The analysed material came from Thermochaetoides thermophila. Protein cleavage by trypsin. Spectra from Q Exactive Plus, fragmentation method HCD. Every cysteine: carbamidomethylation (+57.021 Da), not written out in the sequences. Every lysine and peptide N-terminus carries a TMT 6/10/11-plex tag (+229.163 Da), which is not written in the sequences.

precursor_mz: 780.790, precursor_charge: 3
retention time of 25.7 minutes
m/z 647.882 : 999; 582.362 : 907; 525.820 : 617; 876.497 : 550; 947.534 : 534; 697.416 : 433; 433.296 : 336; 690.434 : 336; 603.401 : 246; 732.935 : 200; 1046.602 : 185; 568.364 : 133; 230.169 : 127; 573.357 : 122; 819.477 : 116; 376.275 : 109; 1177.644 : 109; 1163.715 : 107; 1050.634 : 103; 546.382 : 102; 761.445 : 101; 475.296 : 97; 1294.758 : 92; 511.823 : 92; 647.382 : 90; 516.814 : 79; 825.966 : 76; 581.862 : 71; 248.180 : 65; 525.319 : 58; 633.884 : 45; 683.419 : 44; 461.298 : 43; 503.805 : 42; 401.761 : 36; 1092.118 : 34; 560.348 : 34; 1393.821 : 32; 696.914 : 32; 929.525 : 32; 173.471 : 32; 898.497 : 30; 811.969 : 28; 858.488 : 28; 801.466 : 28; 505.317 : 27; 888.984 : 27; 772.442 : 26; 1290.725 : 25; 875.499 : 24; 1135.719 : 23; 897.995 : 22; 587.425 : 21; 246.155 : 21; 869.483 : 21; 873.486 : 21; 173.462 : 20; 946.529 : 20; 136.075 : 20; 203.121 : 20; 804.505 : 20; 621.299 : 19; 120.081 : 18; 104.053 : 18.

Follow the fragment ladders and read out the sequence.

A precursor at m/z 780.790 with charge 3+ means a neutral mass of 2339.348 Da.

The y ladder begins at 19.018 (water plus a proton) and is read from the C-terminus:
y1 376.275: +357.257 = K(+229.16)
y2 433.296: +57.021 = G
y3 546.382: +113.086 = L/I
y4 603.401: +57.019 = G
y5 690.434: +87.033 = S
y6 819.477: +129.043 = E
y7 876.497: +57.020 = G
y8 947.534: +71.037 = A
y9 1046.602: +99.068 = V
y10 1177.644: +131.042 = M
y11 1290.725: +113.081 = L/I
Whole peptide (MH+) minus the last y ion: 1049.63 = a stretch of undetermined residues

b series from the N-terminal end, starting value H+ (1.007):
b1 587.425: +586.418 = K(+229.16) with the terminal +229.16
b(n) 1050.634: +463.209 = a stretch of undetermined residues
b(n) 1163.715: +113.081 = L/I
b(n) 1294.758: +131.043 = M
b(n) 1393.821: +99.063 = V

Reading, N- to C-terminus: K[gap 463.209]LMVAGESGLGK (unresolved stretches are given as masses). Read L as L or I.

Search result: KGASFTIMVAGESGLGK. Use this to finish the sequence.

463.209: GASFT, 463.207 by calculation
Peptide mass: 2339.349 Da (calculated).

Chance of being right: 0.99
Interpreted peaks:
b(8)^2 647.882
b(7)^2 582.362
b(6)^2 525.820
y(7) 876.497
y(8) 947.534
b(9)^2 697.416
y(2) 433.296
y(5) 690.434
y(4) 603.401
b(10)^2 732.935
y(9) 1046.602
cleaved tag 230.169
b(7)-H2O^2 573.357
y(6) 819.477
y(1) 376.275
y(10) 1177.644
b(7) 1163.715
b(6) 1050.634
y(3) 546.382
b(11)^2 761.445
b(5)^2 475.296
b(8) 1294.758
b(6)-H2O^2 516.814
b(12)^2 825.966
b(4)^2 401.761
b(9) 1393.821
y(8)-H2O 929.525
b(14)^2 iso1 898.497
y(7)-H2O 858.488
y(6)-H2O 801.466
b(14)-H2O^2 888.984
y(11) 1290.725
a(7) 1135.719
b(14)^2 897.995
b(1) 587.425
b(13)^2 869.483
immonium F 120.081
immonium M 104.053